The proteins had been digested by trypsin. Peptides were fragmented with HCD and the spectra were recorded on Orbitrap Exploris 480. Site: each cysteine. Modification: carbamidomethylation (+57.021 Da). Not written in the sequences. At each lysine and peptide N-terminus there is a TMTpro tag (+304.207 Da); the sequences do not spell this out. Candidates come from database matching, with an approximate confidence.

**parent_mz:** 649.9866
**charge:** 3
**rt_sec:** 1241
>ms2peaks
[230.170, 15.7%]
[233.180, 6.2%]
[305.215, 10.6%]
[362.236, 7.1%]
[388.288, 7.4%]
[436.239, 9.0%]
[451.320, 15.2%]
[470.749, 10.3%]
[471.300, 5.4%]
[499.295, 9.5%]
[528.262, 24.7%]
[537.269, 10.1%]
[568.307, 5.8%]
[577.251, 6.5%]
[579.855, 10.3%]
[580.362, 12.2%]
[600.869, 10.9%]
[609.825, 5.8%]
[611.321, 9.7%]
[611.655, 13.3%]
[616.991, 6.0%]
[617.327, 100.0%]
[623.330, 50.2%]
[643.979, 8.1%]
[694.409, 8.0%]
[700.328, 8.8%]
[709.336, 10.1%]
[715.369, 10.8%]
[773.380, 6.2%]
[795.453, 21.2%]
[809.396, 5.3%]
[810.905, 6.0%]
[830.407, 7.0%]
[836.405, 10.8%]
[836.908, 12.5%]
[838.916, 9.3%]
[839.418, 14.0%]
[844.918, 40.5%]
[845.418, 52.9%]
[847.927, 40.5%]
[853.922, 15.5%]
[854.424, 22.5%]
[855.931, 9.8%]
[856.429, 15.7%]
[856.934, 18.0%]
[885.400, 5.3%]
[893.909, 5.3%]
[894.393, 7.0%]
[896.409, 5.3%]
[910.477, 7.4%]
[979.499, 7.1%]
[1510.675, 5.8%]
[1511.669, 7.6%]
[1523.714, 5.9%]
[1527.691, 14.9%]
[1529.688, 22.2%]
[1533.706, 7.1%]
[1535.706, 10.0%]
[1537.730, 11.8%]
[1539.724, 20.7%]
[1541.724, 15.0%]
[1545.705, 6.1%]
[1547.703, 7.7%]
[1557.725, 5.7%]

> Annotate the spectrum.
617.33 = prec-H3PO4+++ | 528.26 = b7-H3PO4++ | 795.45 = y4 | 451.32 = y1 | 580.36 = y2 | 715.37 = b4 | 305.22 = intact tag | 470.75 = b6-H3PO4++ | 499.30 = b2 | 436.24 = b5++ | 700.33 = b10-H3PO4++ | 643.98 = prec-H2O+++ | 694.41 = y3 | 910.48 = y5 | 362.24 = b1 | 979.50 = y6-H3PO4 | 577.25 = b7++ | 471.30 = a2

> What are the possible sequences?
GHSERS(ph)DTNEK - firm

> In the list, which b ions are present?
b1, b2, b4, b5 and b7.